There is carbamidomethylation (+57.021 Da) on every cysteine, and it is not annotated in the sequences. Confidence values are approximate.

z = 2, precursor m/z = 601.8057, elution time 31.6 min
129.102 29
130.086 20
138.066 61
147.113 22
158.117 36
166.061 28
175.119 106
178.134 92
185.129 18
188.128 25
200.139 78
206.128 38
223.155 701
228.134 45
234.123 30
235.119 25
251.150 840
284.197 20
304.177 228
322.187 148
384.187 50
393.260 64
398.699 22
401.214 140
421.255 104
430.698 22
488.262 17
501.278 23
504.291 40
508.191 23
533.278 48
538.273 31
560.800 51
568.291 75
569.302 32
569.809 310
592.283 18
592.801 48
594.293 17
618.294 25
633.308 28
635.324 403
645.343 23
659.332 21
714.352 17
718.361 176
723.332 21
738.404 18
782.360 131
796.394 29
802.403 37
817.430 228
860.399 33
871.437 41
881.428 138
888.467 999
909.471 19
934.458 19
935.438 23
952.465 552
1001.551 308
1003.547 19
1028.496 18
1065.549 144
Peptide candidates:
1. HLAVM(+15.99)PHPER - 0.99
PTMs: oxidation on M5
Elemental formula: C52H83N17O14S
Monoisotopic mass: 1201.6026 Da
Share of listed intensity explained: 87%
Organism: Homo sapiens
Stretches of unproven order: P8-E9
Assignments: 175.12 = y1, 185.13 = int LA, 223.16 = a2, 235.12 = int PH, 251.15 = b2, 284.20 = int LAV, 304.18 = b3-H2O, 322.19 = b3, 384.19 = y3-NH3, 393.26 = a4, 401.21 = y3, 421.26 = b4, 501.28 = y9-CH4SO++, 504.29 = b5-CH4SO, 533.28 = y9++, 538.27 = y4, 568.29 = b5, 569.81 = prec-CH4SO++, 592.80 = prec-H2O++, 618.29 = y5-NH3, 635.32 = y5, 718.36 = y6-CH4SO, 738.40 = b7-CH4SO, 782.36 = y6, 802.40 = b7, 817.43 = y7-CH4SO, 881.43 = y7, 888.47 = y8-CH4SO, 934.46 = y8-H2O, 935.44 = y8-NH3, 952.47 = y8, 1001.55 = y9-CH4SO, 1028.50 = b9, 1065.55 = y9

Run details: The biological material was derived from Homo sapiens. For digestion, trypsin was used. Fragmented by HCD.